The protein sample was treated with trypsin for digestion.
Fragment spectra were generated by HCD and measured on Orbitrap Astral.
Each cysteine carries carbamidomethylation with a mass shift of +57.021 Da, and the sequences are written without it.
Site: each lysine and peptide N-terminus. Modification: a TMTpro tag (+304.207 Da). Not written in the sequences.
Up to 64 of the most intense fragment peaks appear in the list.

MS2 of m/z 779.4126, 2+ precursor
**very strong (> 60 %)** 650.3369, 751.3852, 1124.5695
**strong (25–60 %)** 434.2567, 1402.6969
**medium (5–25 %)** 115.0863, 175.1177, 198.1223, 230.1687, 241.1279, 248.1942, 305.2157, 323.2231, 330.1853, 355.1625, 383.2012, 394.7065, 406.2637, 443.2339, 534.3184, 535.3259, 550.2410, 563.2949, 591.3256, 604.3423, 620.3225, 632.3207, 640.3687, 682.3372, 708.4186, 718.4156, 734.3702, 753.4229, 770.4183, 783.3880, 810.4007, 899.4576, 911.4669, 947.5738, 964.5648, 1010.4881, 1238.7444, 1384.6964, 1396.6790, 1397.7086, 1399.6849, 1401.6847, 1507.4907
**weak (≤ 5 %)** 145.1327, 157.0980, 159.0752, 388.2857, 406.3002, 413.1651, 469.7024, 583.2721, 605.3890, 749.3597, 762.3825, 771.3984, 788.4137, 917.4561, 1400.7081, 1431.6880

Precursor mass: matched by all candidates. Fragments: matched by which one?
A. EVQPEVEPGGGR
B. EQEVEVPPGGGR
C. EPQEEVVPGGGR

EPQEEVVPGGGR, candidate C.

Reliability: secure
Fragment matches:
ion	m/z
y1	175.1177
tag ion	305.2157
internal PQE	355.1625
a1	406.2637
b1	434.2567
y5	443.2339
internal PQEEV	583.2721
internal PQEEVV	682.3372
y8	770.4183
b4-NH3	771.3984
b4	788.4137
y9	899.4576
b5	917.4561
y10-NH3	1010.4881
y11	1124.5695